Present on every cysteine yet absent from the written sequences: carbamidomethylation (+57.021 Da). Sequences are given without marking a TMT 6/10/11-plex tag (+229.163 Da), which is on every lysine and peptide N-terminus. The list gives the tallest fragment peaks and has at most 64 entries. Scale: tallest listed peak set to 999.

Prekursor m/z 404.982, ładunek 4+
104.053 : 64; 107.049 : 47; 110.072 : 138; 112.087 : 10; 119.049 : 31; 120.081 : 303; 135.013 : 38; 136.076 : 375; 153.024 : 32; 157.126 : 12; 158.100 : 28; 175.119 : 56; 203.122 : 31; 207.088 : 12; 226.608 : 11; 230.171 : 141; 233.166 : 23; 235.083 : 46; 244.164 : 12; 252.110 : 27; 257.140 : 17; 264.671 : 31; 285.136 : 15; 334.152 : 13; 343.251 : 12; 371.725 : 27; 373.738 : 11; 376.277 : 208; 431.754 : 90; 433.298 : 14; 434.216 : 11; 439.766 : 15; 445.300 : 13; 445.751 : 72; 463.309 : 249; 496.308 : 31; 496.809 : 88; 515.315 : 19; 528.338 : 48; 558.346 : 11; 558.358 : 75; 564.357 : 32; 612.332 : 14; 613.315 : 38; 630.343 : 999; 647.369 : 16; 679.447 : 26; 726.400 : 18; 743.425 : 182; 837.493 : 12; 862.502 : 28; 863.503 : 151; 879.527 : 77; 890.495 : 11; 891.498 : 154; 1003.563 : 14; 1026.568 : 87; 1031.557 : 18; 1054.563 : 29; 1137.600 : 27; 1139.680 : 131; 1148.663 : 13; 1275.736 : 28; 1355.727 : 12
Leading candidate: REDIFYTSK
Conf.: 0.99
Lower-ranked matches: none found
Modifications: only the fixed ones | Monoisotopic mass: 1615.8976 Da | Stretches of unproven order: R1-E2
Fragment ions:
ion	m/z
imm(R-NH3)	112.087
imm(F)	120.081
imm(Y)	136.076
tag ion	230.171
y1	376.277
y2-H2O	445.300
b5^2+	445.751
y2	463.309
b2	515.315
y3	564.357
b3-H2O	612.332
b3-NH3	613.315
b3	630.343
b4-NH3	726.400
b4	743.425
a5	862.502
b5	890.495

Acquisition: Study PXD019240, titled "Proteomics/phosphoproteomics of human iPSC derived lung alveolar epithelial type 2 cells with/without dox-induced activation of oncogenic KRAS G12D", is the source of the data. Organism of origin: Homo sapiens. Sample details: strain: iPSC line with NKX2-1 GFP and SFTPC tdTomato reporters; material: iPSC-derived alveolar epithelial type 2 cells; genotype: doxycycline-inducible KRAS G12D in AAVS1; extract: whole proteome; tmt mix: doxycycline vs vehicle. enzyme=trypsin. The measurements were made on Q Exactive HF-X. Fragment m/z values are singly charged equivalents where a charge could be assigned, and as recorded otherwise.